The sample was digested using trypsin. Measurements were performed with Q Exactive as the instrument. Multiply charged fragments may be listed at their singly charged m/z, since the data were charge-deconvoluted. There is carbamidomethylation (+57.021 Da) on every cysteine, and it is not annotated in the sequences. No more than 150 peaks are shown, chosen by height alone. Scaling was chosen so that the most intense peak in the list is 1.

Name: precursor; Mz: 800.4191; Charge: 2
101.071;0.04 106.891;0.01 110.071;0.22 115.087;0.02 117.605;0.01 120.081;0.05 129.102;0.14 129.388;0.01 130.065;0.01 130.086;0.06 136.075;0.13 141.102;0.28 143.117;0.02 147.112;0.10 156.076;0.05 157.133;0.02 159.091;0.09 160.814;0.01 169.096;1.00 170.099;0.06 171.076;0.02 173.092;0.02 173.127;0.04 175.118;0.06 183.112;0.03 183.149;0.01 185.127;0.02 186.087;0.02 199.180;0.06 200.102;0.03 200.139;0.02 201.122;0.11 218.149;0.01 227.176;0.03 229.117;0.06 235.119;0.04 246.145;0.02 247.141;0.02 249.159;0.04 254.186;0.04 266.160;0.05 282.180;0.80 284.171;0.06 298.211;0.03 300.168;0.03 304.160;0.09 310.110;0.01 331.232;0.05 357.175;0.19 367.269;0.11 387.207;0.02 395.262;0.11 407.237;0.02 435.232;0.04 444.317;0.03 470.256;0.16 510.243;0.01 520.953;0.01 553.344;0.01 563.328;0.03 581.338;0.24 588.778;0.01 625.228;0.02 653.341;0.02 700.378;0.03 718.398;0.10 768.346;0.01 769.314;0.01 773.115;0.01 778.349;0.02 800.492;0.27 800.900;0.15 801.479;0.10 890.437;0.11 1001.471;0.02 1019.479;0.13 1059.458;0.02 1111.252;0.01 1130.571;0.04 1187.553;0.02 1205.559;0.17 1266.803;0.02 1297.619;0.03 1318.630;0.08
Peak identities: 147.112 y1, 284.171 y2, 718.398 y6, 890.437 y8, 1205.559 y10, 1318.630 y11, 169.096 b2, 282.180 b3, 395.262 b4, 581.338 b5, 1019.479 b9, 510.243 b9 2+, 129.102 y1-H2O, 130.086 y1-NH3, 266.160 y2-H2O, 700.378 y6-H2O, 1187.553 y10-H2O, 563.328 b5-H2O, 1001.471 b9-H2O, 141.102 a2, 254.186 a3, 367.269 a4, 553.344 a5, 157.133 int. AI-CO, 173.127 int. SL-CO, 183.112 int. SL-H2O, 185.127 int. AI, 199.180 int. II-CO, 201.122 int. SL, 227.176 int. II, 235.119 int. HP, 298.211 int. AII, 300.168 int. IW, 310.110 int. GDH, 435.232 int. HPSL, 110.071 imm(H), 159.091 imm(W), 170.099 b2 13C
Peptide: PAIIWEGDHPSLHK [0.99]
Modifications: none
Chemical formula: C74H110N20O20
Precursor mass error: +1.9 ppm
Intensity explained: 69%
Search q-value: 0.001
Precursor neutral mass: 1598.824 Da
Residues the ladder does not order: P1-A2, G7-D8, P10-L12